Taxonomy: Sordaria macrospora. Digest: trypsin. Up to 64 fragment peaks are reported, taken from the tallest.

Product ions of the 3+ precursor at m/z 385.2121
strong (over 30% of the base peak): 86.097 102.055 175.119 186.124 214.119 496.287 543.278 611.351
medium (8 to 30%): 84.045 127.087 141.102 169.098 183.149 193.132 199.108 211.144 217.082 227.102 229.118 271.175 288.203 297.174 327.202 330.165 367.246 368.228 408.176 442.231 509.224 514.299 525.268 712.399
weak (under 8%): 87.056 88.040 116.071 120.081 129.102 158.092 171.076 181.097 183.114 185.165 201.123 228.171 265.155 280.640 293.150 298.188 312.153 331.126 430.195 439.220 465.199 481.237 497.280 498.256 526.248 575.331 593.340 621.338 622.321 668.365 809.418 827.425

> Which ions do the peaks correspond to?
y1 (175.119) | y2 (288.203) | y3 2+ (193.132) | y4 (514.299) | y5 (611.351) | y6 (712.399) | y7 (827.425) | b2 (214.119) | b3 (327.202) | b4 (442.231) | b5 (543.278) | y1-NH3 (158.092) | y2-NH3 (271.175) | y3-H2O (367.246) | y3-NH3 (368.228) | y4-H2O (496.287) | y5-H2O (593.340) | y5-H2O 2+ (297.174) | y7-H2O (809.418) | b5-H2O (525.268) | b5-NH3 (526.248) | b6-H2O (622.321) | a1 (87.056) | a2 (186.124) | int TP-H2O (181.097) | int PL-CO (183.149) | int TP (199.108) | int LD-CO (201.123) | int PL (211.144) | int DT (217.082) | int PE (227.102) | int LD (229.118) | int LDT-H2O (312.153) | int LDT (330.165) | E-H2O immonium (84.045) | L/I immonium (86.097) | D immonium (88.040) | E immonium (102.055)

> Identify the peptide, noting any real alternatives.
1. NVLDTPEPLR (prob. 99%)